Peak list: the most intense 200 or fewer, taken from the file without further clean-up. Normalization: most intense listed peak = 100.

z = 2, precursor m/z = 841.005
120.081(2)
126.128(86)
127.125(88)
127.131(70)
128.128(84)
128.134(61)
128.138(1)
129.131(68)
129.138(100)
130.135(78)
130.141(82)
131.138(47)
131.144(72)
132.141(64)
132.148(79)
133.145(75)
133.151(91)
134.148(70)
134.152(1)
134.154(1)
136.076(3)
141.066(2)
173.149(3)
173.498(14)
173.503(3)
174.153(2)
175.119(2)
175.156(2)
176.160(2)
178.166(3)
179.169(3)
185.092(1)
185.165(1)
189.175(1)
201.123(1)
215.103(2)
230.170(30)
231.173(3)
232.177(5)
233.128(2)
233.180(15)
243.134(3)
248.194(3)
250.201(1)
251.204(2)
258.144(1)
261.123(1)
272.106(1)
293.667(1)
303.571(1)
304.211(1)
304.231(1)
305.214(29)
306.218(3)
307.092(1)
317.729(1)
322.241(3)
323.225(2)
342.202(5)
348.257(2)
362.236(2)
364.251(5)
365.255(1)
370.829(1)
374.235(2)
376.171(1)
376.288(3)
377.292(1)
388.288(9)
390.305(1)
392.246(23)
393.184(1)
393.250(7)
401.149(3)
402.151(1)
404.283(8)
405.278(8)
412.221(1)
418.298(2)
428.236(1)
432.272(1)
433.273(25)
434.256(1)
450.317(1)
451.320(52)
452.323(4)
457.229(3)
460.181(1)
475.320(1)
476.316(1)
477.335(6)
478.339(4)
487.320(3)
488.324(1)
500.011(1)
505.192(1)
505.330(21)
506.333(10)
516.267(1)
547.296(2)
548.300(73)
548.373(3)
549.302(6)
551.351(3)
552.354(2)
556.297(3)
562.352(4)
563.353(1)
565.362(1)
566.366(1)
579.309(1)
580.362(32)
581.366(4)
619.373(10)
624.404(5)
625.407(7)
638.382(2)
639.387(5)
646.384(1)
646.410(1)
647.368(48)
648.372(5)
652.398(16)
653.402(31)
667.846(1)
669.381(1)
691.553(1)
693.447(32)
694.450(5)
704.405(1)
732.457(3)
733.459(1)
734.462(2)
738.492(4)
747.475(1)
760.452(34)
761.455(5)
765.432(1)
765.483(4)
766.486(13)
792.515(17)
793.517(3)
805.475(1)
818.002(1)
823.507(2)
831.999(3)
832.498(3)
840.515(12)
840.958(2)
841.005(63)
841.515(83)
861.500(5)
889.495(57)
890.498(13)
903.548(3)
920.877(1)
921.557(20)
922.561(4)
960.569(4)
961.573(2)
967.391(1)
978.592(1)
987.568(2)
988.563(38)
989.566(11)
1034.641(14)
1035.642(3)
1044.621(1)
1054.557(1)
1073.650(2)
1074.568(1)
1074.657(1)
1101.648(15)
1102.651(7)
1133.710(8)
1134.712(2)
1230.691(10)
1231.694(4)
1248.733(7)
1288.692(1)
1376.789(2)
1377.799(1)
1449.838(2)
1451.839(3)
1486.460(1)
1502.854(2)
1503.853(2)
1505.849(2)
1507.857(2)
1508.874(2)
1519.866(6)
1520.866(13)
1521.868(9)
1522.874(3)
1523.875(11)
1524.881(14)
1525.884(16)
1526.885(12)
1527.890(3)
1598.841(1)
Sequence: [TMTpro]-QDVIEVIEK[TMTpro], 99%
Calculated monoisotopic mass: 1679.9955 Da; Bonds covered: 8 of 8; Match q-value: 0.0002; Source protein: DNA-directed RNA polymerase subunit (Polr2a, D4A5A6); Organism: Rattus norvegicus
Peaks accounted for:
ion	m/z
tag reporter	129.138
tag reporter	133.151
tag reporter	127.125
tag reporter	126.128
tag reporter	128.128
tag reporter	130.141
tag reporter	132.148
tag reporter	130.135
tag reporter	133.145
b2	548.300
tag reporter	131.144
tag reporter	127.131
tag reporter	134.148
tag reporter	129.131
tag reporter	132.141
parent^2	841.005
tag reporter	128.134
b5	889.495
y1	451.320
b3	647.368
tag reporter	131.138
b6	988.563
b4	760.452
y2	580.362
y3	693.447
cleaved tag	305.214
b1	433.273
y5	921.557
y4	792.515
b7	1101.648
y6	1034.641
b5+i	890.498
b6+i	989.566
b8	1230.691
a3	619.373
y7	1133.710
a1	405.278
b7+i	1102.651
y8	1248.733
b2+i	549.302
internal VIE	342.202
y3+i	694.450
b3+i	648.372
a5	861.500
b4+i	761.455
b8+i	1231.694
a6	960.569
y1+i	452.323
y2+i	581.366
y5+i	922.561
y2-H2O	562.352
a4	732.457
y6+i	1035.642
parent-H2O^2	831.999
parent-H2O^2+i	832.498
cleaved tag+i	306.218
internal IE	243.134
y5-H2O	903.548
internal DVIE	457.229
y4+i	793.517
a7	1073.650
internal DV	215.103
y7+i	1134.712
a6+i	961.573
a4+i	733.459
tag reporter	128.138
a7+i	1074.657
tag reporter	134.152
tag reporter	134.154
y2-H2O+i	563.353

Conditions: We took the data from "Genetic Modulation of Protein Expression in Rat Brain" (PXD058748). This sample is of Rattus norvegicus origin. Conditions of this sample: material: whole brain. For digestion, trypsin was used. Acquisition: HCD on Orbitrap Fusion.